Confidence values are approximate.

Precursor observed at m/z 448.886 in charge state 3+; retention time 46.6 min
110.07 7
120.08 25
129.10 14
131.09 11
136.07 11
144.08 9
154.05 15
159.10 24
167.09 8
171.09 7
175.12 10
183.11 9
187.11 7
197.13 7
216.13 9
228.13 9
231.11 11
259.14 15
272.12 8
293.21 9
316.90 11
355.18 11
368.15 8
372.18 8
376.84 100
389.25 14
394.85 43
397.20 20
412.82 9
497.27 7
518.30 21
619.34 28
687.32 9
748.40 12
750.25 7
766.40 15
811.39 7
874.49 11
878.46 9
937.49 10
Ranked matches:
  ASSVSM[Oxidation]FTEITR, probability 0.90
Modified residues: oxidation on M6 | Intensity explained: 22% | Bond coverage: 4 of 11 | Species: Corynebacterium glutamicum
Explained peaks: 619.34 is y5, 120.08 is immonium F, 518.30 is y4, 259.14 is y2-NH3, 766.40 is y6, 389.25 is y3, 748.40 is y6-H2O

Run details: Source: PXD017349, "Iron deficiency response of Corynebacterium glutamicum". Sampled organism(s): Corynebacterium glutamicum ATCC 13032. The sample: strain: ATCC 13032; genotype: wild type; material: cells; medium: glucose minimal medium; time: late exponential phase; treatment: regular iron; dose: 36 µM iron. Proteolysis: trypsin. Instrument: TripleTOF 6600.